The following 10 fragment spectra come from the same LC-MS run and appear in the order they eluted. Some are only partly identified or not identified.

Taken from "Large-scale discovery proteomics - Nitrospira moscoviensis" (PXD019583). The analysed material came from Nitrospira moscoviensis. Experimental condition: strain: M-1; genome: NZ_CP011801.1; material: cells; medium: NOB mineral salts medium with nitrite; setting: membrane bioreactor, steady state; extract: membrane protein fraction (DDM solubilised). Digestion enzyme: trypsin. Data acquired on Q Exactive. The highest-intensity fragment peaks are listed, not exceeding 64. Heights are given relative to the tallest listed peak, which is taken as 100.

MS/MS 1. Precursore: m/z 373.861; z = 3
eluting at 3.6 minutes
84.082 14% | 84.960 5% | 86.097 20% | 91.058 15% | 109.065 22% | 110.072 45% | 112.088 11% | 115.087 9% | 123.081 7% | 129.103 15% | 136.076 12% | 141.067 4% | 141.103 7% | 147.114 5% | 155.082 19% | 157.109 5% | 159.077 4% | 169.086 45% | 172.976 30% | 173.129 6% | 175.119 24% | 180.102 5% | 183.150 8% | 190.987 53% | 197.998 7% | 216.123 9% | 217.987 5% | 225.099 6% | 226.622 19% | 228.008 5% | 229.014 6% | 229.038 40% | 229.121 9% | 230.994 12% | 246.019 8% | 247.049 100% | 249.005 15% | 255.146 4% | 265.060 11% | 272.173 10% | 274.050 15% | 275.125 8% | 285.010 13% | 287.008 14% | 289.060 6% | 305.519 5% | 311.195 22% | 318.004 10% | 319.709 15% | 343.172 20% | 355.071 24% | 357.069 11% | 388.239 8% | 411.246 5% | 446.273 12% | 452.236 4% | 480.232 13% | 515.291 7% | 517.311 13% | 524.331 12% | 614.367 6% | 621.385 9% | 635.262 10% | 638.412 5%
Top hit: SGHSHPAGLTR
Confidence: fairly high
Elemental formula: C46H74N18O15
Species: Nitrospira moscoviensis
Order not fixed by the main ion series: S1-H5, G8-T10
Identified fragments:
84.082 14% n/a | 84.960 5% n/a | 86.097 20% L/I immonium | 91.058 15% n/a | 109.065 22% n/a | 110.072 45% H immonium | 112.088 11% R-NH3 immonium | 115.087 9% n/a | 123.081 7% n/a | 129.103 15% n/a | 136.076 12% n/a | 141.067 4% n/a | 141.103 7% n/a | 147.114 5% n/a | 155.082 19% n/a | 157.109 5% y1-H2O | 159.077 4% n/a | 169.086 45% n/a | 172.976 30% n/a | 173.129 6% n/a | 175.119 24% y1 | 180.102 5% n/a | 183.150 8% n/a | 190.987 53% n/a | 197.998 7% n/a | 216.123 9% n/a | 217.987 5% n/a | 225.099 6% n/a | 226.622 19% n/a | 228.008 5% n/a | 229.014 6% n/a | 229.038 40% n/a | 229.121 9% n/a | 230.994 12% n/a | 246.019 8% n/a | 247.049 100% n/a | 249.005 15% n/a | 255.146 4% n/a | 265.060 11% n/a | 272.173 10% n/a | 274.050 15% n/a | 275.125 8% n/a | 285.010 13% n/a | 287.008 14% n/a | 289.060 6% n/a | 305.519 5% n/a | 311.195 22% n/a | 318.004 10% n/a | 319.709 15% n/a | 343.172 20% n/a | 355.071 24% n/a | 357.069 11% n/a | 388.239 8% n/a | 411.246 5% n/a | 446.273 12% y4 | 452.236 4% n/a | 480.232 13% n/a | 515.291 7% n/a | 517.311 13% y5 | 524.331 12% n/a | 614.367 6% y6 | 621.385 9% n/a | 635.262 10% n/a | 638.412 5% n/a

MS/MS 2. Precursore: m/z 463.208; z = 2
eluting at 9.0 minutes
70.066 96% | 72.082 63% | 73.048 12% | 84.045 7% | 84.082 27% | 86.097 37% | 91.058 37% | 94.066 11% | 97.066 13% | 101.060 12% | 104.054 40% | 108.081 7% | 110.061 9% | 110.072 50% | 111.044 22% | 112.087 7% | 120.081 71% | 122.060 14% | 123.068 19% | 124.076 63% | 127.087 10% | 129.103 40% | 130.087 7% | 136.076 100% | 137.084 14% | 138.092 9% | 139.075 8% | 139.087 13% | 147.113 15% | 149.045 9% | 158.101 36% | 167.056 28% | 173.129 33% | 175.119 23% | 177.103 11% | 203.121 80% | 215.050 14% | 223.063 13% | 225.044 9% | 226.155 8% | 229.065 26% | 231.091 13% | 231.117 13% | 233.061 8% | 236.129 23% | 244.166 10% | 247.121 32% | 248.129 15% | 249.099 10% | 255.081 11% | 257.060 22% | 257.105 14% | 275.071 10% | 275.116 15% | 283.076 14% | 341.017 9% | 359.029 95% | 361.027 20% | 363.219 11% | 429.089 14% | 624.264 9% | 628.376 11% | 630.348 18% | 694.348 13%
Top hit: FGPSGDM(+15.99)AK
Confidence: fairly high
Elemental formula: C39H60N10O14S
Species: Nitrospira moscoviensis
Order not fixed by the main ion series: F1-P3, S4-A8
Identified fragments:
70.066 96% P immonium | 72.082 63% n/a | 73.048 12% n/a | 84.045 7% n/a | 84.082 27% K-NH3 immonium | 86.097 37% n/a | 91.058 37% n/a | 94.066 11% n/a | 97.066 13% n/a | 101.060 12% n/a | 104.054 40% M immonium | 108.081 7% n/a | 110.061 9% n/a | 110.072 50% n/a | 111.044 22% n/a | 112.087 7% n/a | 120.081 71% F immonium | 122.060 14% n/a | 123.068 19% n/a | 124.076 63% n/a | 127.087 10% n/a | 129.103 40% y1-H2O | 130.087 7% y1-NH3 | 136.076 100% n/a | 137.084 14% n/a | 138.092 9% n/a | 139.075 8% n/a | 139.087 13% n/a | 147.113 15% y1 | 149.045 9% n/a | 158.101 36% n/a | 167.056 28% n/a | 173.129 33% n/a | 175.119 23% n/a | 177.103 11% a2 | 203.121 80% n/a | 215.050 14% n/a | 223.063 13% n/a | 225.044 9% n/a | 226.155 8% n/a | 229.065 26% n/a | 231.091 13% n/a | 231.117 13% n/a | 233.061 8% n/a | 236.129 23% n/a | 244.166 10% n/a | 247.121 32% n/a | 248.129 15% n/a | 249.099 10% n/a | 255.081 11% n/a | 257.060 22% n/a | 257.105 14% n/a | 275.071 10% n/a | 275.116 15% n/a | 283.076 14% n/a | 341.017 9% n/a | 359.029 95% n/a | 361.027 20% n/a | 363.219 11% n/a | 429.089 14% n/a | 624.264 9% y6 | 628.376 11% n/a | 630.348 18% n/a | 694.348 13% n/a

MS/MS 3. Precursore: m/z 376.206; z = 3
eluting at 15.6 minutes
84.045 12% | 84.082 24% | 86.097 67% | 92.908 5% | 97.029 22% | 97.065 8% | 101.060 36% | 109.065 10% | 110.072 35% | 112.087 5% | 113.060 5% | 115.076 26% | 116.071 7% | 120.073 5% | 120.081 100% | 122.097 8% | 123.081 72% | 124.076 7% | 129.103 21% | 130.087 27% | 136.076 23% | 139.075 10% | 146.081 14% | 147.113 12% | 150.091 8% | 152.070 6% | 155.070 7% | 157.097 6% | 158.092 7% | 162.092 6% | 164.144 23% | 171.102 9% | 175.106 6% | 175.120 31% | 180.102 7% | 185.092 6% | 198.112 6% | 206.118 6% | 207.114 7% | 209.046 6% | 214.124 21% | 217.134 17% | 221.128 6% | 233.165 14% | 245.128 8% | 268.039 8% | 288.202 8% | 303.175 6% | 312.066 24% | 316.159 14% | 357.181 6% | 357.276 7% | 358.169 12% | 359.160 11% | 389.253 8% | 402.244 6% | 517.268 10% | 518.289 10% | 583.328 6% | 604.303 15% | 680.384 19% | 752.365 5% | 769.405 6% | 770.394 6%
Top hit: TTFPPGTHIR
Confidence: fairly high
Elemental formula: C51H79N15O14
Species: Nitrospira moscoviensis
Order not fixed by the main ion series: T1-P4, G6-H8
Identified fragments:
84.045 12% n/a | 84.082 24% n/a | 86.097 67% L/I immonium | 92.908 5% n/a | 97.029 22% n/a | 97.065 8% n/a | 101.060 36% n/a | 109.065 10% n/a | 110.072 35% H immonium | 112.087 5% R-NH3 immonium | 113.060 5% n/a | 115.076 26% n/a | 116.071 7% n/a | 120.073 5% n/a | 120.081 100% F immonium | 122.097 8% n/a | 123.081 72% n/a | 124.076 7% n/a | 129.103 21% n/a | 130.087 27% n/a | 136.076 23% n/a | 139.075 10% n/a | 146.081 14% n/a | 147.113 12% n/a | 150.091 8% n/a | 152.070 6% n/a | 155.070 7% n/a | 157.097 6% n/a | 158.092 7% y1-NH3 | 162.092 6% n/a | 164.144 23% n/a | 171.102 9% n/a | 175.106 6% a2 | 175.120 31% y1 | 180.102 7% n/a | 185.092 6% b2-H2O | 198.112 6% n/a | 206.118 6% n/a | 207.114 7% n/a | 209.046 6% n/a | 214.124 21% n/a | 217.134 17% n/a | 221.128 6% n/a | 233.165 14% n/a | 245.128 8% n/a | 268.039 8% n/a | 288.202 8% y2 | 303.175 6% n/a | 312.066 24% n/a | 316.159 14% n/a | 357.181 6% n/a | 357.276 7% n/a | 358.169 12% n/a | 359.160 11% n/a | 389.253 8% n/a | 402.244 6% n/a | 517.268 10% n/a | 518.289 10% n/a | 583.328 6% y5 | 604.303 15% n/a | 680.384 19% y6 | 752.365 5% n/a | 769.405 6% n/a | 770.394 6% n/a

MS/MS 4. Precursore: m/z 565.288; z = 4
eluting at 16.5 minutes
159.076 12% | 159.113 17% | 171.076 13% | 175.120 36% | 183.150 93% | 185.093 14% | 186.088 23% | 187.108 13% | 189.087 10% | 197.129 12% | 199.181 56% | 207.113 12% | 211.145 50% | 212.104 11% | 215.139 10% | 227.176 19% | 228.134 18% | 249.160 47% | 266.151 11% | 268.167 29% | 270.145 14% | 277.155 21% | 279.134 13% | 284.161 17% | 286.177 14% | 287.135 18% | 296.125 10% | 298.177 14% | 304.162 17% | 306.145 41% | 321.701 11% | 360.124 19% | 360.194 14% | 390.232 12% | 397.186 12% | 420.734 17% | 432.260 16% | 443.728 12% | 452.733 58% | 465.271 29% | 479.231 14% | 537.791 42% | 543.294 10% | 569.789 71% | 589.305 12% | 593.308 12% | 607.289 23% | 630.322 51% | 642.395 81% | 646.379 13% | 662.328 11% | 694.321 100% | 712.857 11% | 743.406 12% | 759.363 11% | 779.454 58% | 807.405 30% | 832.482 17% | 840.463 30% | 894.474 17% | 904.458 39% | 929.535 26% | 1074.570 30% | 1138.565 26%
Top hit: AAYLTSVQTGQPM(+15.99)DHPLKER
Confidence: high
Elemental formula: C97H156N28O32S
Species: Nitrospira moscoviensis
Order not fixed by the main ion series: A1-Y3, L4-Q8, G10-Q11, P12-M13, P16-L17
Identified fragments:
159.076 12% n/a | 159.113 17% n/a | 171.076 13% n/a | 175.120 36% y1 | 183.150 93% n/a | 185.093 14% n/a | 186.088 23% n/a | 187.108 13% n/a | 189.087 10% n/a | 197.129 12% n/a | 199.181 56% n/a | 207.113 12% n/a | 211.145 50% n/a | 212.104 11% n/a | 215.139 10% n/a | 227.176 19% n/a | 228.134 18% n/a | 249.160 47% n/a | 266.151 11% n/a | 268.167 29% n/a | 270.145 14% n/a | 277.155 21% n/a | 279.134 13% n/a | 284.161 17% n/a | 286.177 14% n/a | 287.135 18% y2-NH3 | 296.125 10% n/a | 298.177 14% n/a | 304.162 17% y2 | 306.145 41% b3 | 321.701 11% y5++ | 360.124 19% PM(+15.99)D internal | 360.194 14% n/a | 390.232 12% y6++ | 397.186 12% n/a | 420.734 17% n/a | 432.260 16% y3 | 443.728 12% n/a | 452.733 58% n/a | 465.271 29% n/a | 479.231 14% n/a | 537.791 42% y9-CH4SO++ | 543.294 10% n/a | 569.789 71% y9++ | 589.305 12% b6-H2O | 593.308 12% n/a | 607.289 23% n/a | 630.322 51% n/a | 642.395 81% y5 | 646.379 13% n/a | 662.328 11% y11++ | 694.321 100% n/a | 712.857 11% y12++ | 743.406 12% n/a | 759.363 11% n/a | 779.454 58% y6 | 807.405 30% n/a | 832.482 17% n/a | 840.463 30% n/a | 894.474 17% y7 | 904.458 39% n/a | 929.535 26% n/a | 1074.570 30% y9-CH4SO | 1138.565 26% y9
Probable second peptide in the scan: LLPLSGAGAGM(+15.99)K (2+, m/z 565.82): b2 227.176, y5 479.231, y7 607.289, y8 694.321, y9 807.405, y10 904.458

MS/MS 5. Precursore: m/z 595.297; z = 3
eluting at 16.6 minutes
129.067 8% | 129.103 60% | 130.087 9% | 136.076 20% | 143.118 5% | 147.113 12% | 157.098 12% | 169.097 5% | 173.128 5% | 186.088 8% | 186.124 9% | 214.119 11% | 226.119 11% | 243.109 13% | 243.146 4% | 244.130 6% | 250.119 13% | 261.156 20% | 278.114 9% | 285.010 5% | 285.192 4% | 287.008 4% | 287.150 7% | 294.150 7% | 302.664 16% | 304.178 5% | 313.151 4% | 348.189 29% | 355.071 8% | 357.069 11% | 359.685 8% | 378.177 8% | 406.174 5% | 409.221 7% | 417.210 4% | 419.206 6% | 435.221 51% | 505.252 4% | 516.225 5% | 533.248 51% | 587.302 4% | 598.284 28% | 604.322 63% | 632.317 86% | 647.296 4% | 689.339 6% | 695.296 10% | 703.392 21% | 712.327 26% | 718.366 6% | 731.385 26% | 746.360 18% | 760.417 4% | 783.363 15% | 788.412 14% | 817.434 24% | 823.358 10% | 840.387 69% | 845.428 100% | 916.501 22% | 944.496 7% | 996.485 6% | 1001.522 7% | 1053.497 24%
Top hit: FRDNVVGGVGANYSSNK
Confidence: high
Elemental formula: C76H118N24O26
Species: Nitrospira moscoviensis
Order not fixed by the main ion series: F1-R2
Identified fragments:
129.067 8% GA internal | 129.103 60% y1-H2O | 130.087 9% y1-NH3 | 136.076 20% Y immonium | 143.118 5% n/a | 147.113 12% y1 | 157.098 12% VG internal | 169.097 5% n/a | 173.128 5% n/a | 186.088 8% AN internal | 186.124 9% NV-CO internal | 214.119 11% NV internal | 226.119 11% n/a | 243.109 13% GAN internal | 243.146 4% y2-H2O | 244.130 6% y2-NH3 | 250.119 13% NY-CO internal | 261.156 20% y2 | 278.114 9% NY internal | 285.010 5% n/a | 285.192 4% n/a | 287.008 4% n/a | 287.150 7% b2-NH3 | 294.150 7% n/a | 302.664 16% n/a | 304.178 5% b2 | 313.151 4% n/a | 348.189 29% y3 | 355.071 8% n/a | 357.069 11% n/a | 359.685 8% n/a | 378.177 8% n/a | 406.174 5% GANY internal | 409.221 7% n/a | 417.210 4% y4-H2O | 419.206 6% b3 | 435.221 51% y4 | 505.252 4% a4 | 516.225 5% b4-NH3 | 533.248 51% b4 | 587.302 4% n/a | 598.284 28% y5 | 604.322 63% a5 | 632.317 86% b5 | 647.296 4% n/a | 689.339 6% n/a | 695.296 10% y6-NH3 | 703.392 21% a6 | 712.327 26% y6 | 718.366 6% n/a | 731.385 26% b6 | 746.360 18% n/a | 760.417 4% n/a | 783.363 15% y7 | 788.412 14% b7 | 817.434 24% a8 | 823.358 10% y8-NH3 | 840.387 69% y8 | 845.428 100% b8 | 916.501 22% a9 | 944.496 7% b9 | 996.485 6% y10 | 1001.522 7% b10 | 1053.497 24% y11

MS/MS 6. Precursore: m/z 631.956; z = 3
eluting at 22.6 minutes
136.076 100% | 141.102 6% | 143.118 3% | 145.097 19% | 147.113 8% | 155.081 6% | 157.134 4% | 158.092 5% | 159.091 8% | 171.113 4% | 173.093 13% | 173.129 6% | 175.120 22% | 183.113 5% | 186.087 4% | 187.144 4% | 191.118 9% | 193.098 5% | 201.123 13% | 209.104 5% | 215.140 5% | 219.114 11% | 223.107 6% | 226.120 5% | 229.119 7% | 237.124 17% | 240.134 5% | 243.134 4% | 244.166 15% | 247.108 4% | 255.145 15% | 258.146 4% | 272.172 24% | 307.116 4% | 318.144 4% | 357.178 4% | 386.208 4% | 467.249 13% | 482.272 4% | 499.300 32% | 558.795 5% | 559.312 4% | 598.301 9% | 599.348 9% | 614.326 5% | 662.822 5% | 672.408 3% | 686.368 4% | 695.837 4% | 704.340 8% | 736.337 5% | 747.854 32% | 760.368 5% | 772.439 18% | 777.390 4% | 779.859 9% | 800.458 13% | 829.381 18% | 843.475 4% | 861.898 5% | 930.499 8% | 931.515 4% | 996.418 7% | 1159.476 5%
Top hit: ATYSM(+15.99)EFDRYDQVPR
Confidence: high
Elemental formula: C82H120N22O28S
Species: Nitrospira moscoviensis
Order not fixed by the main ion series: A1-T2, F7-D8, Q12-V13
Identified fragments:
136.076 100% Y immonium | 141.102 6% n/a | 143.118 3% n/a | 145.097 19% a2 | 147.113 8% n/a | 155.081 6% b2-H2O | 157.134 4% n/a | 158.092 5% y1-NH3 | 159.091 8% n/a | 171.113 4% n/a | 173.093 13% b2 | 173.129 6% n/a | 175.120 22% y1 | 183.113 5% n/a | 186.087 4% n/a | 187.144 4% n/a | 191.118 9% n/a | 193.098 5% n/a | 201.123 13% n/a | 209.104 5% n/a | 215.140 5% n/a | 219.114 11% n/a | 223.107 6% n/a | 226.120 5% n/a | 229.119 7% n/a | 237.124 17% n/a | 240.134 5% n/a | 243.134 4% n/a | 244.166 15% n/a | 247.108 4% n/a | 255.145 15% y2-NH3 | 258.146 4% n/a | 272.172 24% y2 | 307.116 4% n/a | 318.144 4% b3-H2O | 357.178 4% n/a | 386.208 4% n/a | 467.249 13% y7++ | 482.272 4% y4-NH3 | 499.300 32% y4 | 558.795 5% n/a | 559.312 4% n/a | 598.301 9% y9++ | 599.348 9% n/a | 614.326 5% y5 | 662.822 5% y10++ | 672.408 3% n/a | 686.368 4% n/a | 695.837 4% n/a | 704.340 8% y11-CH4SO++ | 736.337 5% y11++ | 747.854 32% y12-CH4SO++ | 760.368 5% y6-NH3 | 772.439 18% n/a | 777.390 4% y6 | 779.859 9% y12++ | 800.458 13% n/a | 829.381 18% n/a | 843.475 4% n/a | 861.898 5% n/a | 930.499 8% n/a | 931.515 4% n/a | 996.418 7% n/a | 1159.476 5% n/a

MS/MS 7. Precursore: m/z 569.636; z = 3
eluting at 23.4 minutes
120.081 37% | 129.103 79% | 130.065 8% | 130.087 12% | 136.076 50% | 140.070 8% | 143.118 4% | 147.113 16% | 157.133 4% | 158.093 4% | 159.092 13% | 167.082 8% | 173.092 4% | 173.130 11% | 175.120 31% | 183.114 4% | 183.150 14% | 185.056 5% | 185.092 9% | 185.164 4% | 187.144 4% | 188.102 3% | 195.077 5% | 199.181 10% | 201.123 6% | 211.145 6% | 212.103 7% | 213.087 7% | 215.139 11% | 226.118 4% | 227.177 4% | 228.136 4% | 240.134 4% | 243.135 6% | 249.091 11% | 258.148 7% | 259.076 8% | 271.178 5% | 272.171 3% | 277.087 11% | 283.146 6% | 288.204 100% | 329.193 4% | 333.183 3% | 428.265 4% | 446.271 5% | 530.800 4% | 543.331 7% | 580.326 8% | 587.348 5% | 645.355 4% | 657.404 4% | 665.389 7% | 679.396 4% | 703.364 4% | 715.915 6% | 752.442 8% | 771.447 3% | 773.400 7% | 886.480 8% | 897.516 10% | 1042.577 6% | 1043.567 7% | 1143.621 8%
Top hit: M(+15.99)ETGVIAGYPLRDIR
Confidence: fairly high
Elemental formula: C74H123N21O23S
Species: Nitrospira moscoviensis
Order not fixed by the main ion series: M1-E2, G4-V5, A7-D13
Identified fragments:
120.081 37% n/a | 129.103 79% n/a | 130.065 8% n/a | 130.087 12% n/a | 136.076 50% Y immonium | 140.070 8% n/a | 143.118 4% n/a | 147.113 16% n/a | 157.133 4% n/a | 158.093 4% y1-NH3 | 159.092 13% n/a | 167.082 8% n/a | 173.092 4% n/a | 173.130 11% n/a | 175.120 31% y1 | 183.114 4% n/a | 183.150 14% n/a | 185.056 5% n/a | 185.092 9% n/a | 185.164 4% n/a | 187.144 4% n/a | 188.102 3% n/a | 195.077 5% n/a | 199.181 10% n/a | 201.123 6% n/a | 211.145 6% n/a | 212.103 7% n/a | 213.087 7% b2-CH4SO | 215.139 11% n/a | 226.118 4% n/a | 227.177 4% n/a | 228.136 4% n/a | 240.134 4% TGV-H2O internal | 243.135 6% n/a | 249.091 11% a2 | 258.148 7% TGV internal | 259.076 8% b2-H2O | 271.178 5% y2-NH3 | 272.171 3% n/a | 277.087 11% b2 | 283.146 6% n/a | 288.204 100% y2 | 329.193 4% n/a | 333.183 3% n/a | 428.265 4% n/a | 446.271 5% n/a | 530.800 4% y9++ | 543.331 7% n/a | 580.326 8% n/a | 587.348 5% y10++ | 645.355 4% n/a | 657.404 4% n/a | 665.389 7% y12++ | 679.396 4% n/a | 703.364 4% n/a | 715.915 6% y13++ | 752.442 8% y6-NH3 | 771.447 3% n/a | 773.400 7% n/a | 886.480 8% n/a | 897.516 10% n/a | 1042.577 6% y9-H2O | 1043.567 7% y9-NH3 | 1143.621 8% n/a

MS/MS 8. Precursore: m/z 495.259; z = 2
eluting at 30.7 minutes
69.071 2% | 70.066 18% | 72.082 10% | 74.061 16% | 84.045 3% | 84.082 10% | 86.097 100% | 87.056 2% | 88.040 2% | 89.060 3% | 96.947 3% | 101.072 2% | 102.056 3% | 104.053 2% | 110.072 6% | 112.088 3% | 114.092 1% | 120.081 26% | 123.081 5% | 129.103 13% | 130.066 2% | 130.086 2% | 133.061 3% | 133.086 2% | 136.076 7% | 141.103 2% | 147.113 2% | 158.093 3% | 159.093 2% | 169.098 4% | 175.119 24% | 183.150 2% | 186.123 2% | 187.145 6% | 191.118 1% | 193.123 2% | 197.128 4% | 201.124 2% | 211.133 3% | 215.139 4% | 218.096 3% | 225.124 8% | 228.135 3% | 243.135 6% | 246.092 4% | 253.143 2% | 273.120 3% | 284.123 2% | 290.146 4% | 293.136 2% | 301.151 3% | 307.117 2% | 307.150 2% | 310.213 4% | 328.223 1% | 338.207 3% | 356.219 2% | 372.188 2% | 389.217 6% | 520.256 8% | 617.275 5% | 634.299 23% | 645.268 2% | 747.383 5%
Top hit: ELLMQEAR
Confidence: medium
Identified fragments:
69.071 2% n/a | 70.066 18% n/a | 72.082 10% n/a | 74.061 16% n/a | 84.045 3% E-H2O immonium | 84.082 10% n/a | 86.097 100% L/I immonium | 87.056 2% n/a | 88.040 2% n/a | 89.060 3% n/a | 96.947 3% n/a | 101.072 2% Q immonium | 102.056 3% a1 | 104.053 2% M immonium | 110.072 6% n/a | 112.088 3% R-NH3 immonium | 114.092 1% n/a | 120.081 26% n/a | 123.081 5% n/a | 129.103 13% n/a | 130.066 2% n/a | 130.086 2% n/a | 133.061 3% n/a | 133.086 2% n/a | 136.076 7% n/a | 141.103 2% n/a | 147.113 2% n/a | 158.093 3% y1-NH3 | 159.093 2% n/a | 169.098 4% n/a | 175.119 24% y1 | 183.150 2% n/a | 186.123 2% n/a | 187.145 6% n/a | 191.118 1% n/a | 193.123 2% n/a | 197.128 4% n/a | 201.124 2% n/a | 211.133 3% n/a | 215.139 4% a2 | 218.096 3% n/a | 225.124 8% b2-H2O | 228.135 3% n/a | 243.135 6% b2 | 246.092 4% n/a | 253.143 2% n/a | 273.120 3% n/a | 284.123 2% n/a | 290.146 4% n/a | 293.136 2% n/a | 301.151 3% n/a | 307.117 2% n/a | 307.150 2% n/a | 310.213 4% n/a | 328.223 1% a3 | 338.207 3% b3-H2O | 356.219 2% b3 | 372.188 2% n/a | 389.217 6% n/a | 520.256 8% n/a | 617.275 5% y5-NH3 | 634.299 23% y5 | 645.268 2% n/a | 747.383 5% y6

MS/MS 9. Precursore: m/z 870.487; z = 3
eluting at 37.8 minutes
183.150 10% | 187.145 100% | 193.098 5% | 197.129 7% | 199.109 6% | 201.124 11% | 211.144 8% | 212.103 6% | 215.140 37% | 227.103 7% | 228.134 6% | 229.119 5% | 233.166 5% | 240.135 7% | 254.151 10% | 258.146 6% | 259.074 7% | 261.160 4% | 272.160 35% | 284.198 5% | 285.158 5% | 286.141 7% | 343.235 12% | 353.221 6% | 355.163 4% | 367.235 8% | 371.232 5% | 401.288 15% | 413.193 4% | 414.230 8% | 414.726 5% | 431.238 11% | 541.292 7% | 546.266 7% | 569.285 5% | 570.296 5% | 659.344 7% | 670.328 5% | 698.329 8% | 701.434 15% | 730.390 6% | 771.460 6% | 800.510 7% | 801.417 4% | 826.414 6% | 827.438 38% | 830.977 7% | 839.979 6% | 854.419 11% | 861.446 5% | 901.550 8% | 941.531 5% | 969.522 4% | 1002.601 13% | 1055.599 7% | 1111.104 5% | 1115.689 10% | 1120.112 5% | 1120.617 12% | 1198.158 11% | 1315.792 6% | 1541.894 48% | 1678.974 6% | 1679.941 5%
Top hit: TLGVEGVQFHPESILTTVGKDLLR
Confidence: high
Elemental formula: C117H193N31O36
Species: Nitrospira moscoviensis
Order not fixed by the main ion series: T1-L2, G6-F9, P11-E12, S13-I14, G19-D21, L22-R24
Identified fragments:
183.150 10% n/a | 187.145 100% a2 | 193.098 5% n/a | 197.129 7% b2-H2O | 199.109 6% PE-CO internal | 201.124 11% SI internal | 211.144 8% n/a | 212.103 6% n/a | 215.140 37% b2 | 227.103 7% PE internal | 228.134 6% VQ internal | 229.119 5% VE internal | 233.166 5% n/a | 240.135 7% TVG-H2O internal | 254.151 10% b3-H2O | 258.146 6% TVG internal | 259.074 7% n/a | 261.160 4% n/a | 272.160 35% b3 | 284.198 5% n/a | 285.158 5% GVQ internal | 286.141 7% GVE internal | 343.235 12% a4 | 353.221 6% b4-H2O | 355.163 4% n/a | 367.235 8% n/a | 371.232 5% b4 | 401.288 15% y3 | 413.193 4% QFH internal | 414.230 8% n/a | 414.726 5% n/a | 431.238 11% n/a | 541.292 7% n/a | 546.266 7% n/a | 569.285 5% n/a | 570.296 5% n/a | 659.344 7% n/a | 670.328 5% n/a | 698.329 8% n/a | 701.434 15% y6 | 730.390 6% n/a | 771.460 6% y14++ | 800.510 7% y7 | 801.417 4% n/a | 826.414 6% n/a | 827.438 38% n/a | 830.977 7% y15-H2O++ | 839.979 6% y15++ | 854.419 11% n/a | 861.446 5% n/a | 901.550 8% y8 | 941.531 5% n/a | 969.522 4% n/a | 1002.601 13% y9 | 1055.599 7% y19++ | 1111.104 5% y20-H2O++ | 1115.689 10% y10 | 1120.112 5% y20++ | 1120.617 12% y20++ isotope | 1198.158 11% y22++ | 1315.792 6% y12 | 1541.894 48% y14 | 1678.974 6% y15 | 1679.941 5% n/a

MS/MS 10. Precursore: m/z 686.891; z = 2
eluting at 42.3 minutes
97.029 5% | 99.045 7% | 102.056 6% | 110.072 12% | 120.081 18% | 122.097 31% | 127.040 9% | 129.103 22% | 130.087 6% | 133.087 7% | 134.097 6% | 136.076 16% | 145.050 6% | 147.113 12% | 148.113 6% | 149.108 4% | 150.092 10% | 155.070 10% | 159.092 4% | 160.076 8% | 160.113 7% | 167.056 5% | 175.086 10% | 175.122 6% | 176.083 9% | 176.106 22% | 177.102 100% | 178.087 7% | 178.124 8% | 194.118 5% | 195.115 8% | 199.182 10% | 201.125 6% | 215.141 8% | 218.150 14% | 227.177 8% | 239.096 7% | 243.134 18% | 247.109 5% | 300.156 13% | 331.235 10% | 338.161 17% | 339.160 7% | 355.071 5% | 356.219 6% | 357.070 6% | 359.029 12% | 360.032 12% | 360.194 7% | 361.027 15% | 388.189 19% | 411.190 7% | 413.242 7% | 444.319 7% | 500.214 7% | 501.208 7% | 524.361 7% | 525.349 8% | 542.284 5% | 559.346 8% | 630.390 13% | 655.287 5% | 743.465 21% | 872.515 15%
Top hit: (-17.03)-QYLLELADLLAK
Confidence: high
Elemental formula: C65H105N13O19
Species: Nitrospira moscoviensis
Order not fixed by the main ion series: Q1-L3
Identified fragments:
97.029 5% n/a | 99.045 7% n/a | 102.056 6% E immonium | 110.072 12% n/a | 120.081 18% n/a | 122.097 31% n/a | 127.040 9% n/a | 129.103 22% y1-H2O | 130.087 6% y1-NH3 | 133.087 7% n/a | 134.097 6% n/a | 136.076 16% Y immonium | 145.050 6% n/a | 147.113 12% y1 | 148.113 6% n/a | 149.108 4% n/a | 150.092 10% n/a | 155.070 10% n/a | 159.092 4% n/a | 160.076 8% n/a | 160.113 7% n/a | 167.056 5% n/a | 175.086 10% n/a | 175.122 6% n/a | 176.083 9% n/a | 176.106 22% n/a | 177.102 100% n/a | 178.087 7% n/a | 178.124 8% n/a | 194.118 5% n/a | 195.115 8% n/a | 199.182 10% n/a | 201.125 6% y2-NH3 | 215.141 8% n/a | 218.150 14% y2 | 227.177 8% n/a | 239.096 7% n/a | 243.134 18% n/a | 247.109 5% a2 | 300.156 13% LAD internal | 331.235 10% y3 | 338.161 17% n/a | 339.160 7% n/a | 355.071 5% n/a | 356.219 6% LLE internal | 357.070 6% n/a | 359.029 12% n/a | 360.032 12% n/a | 360.194 7% a3 | 361.027 15% n/a | 388.189 19% b3 | 411.190 7% n/a | 413.242 7% LADL internal | 444.319 7% y4 | 500.214 7% n/a | 501.208 7% n/a | 524.361 7% n/a | 525.349 8% n/a | 542.284 5% n/a | 559.346 8% y5 | 630.390 13% y6 | 655.287 5% n/a | 743.465 21% y7 | 872.515 15% y8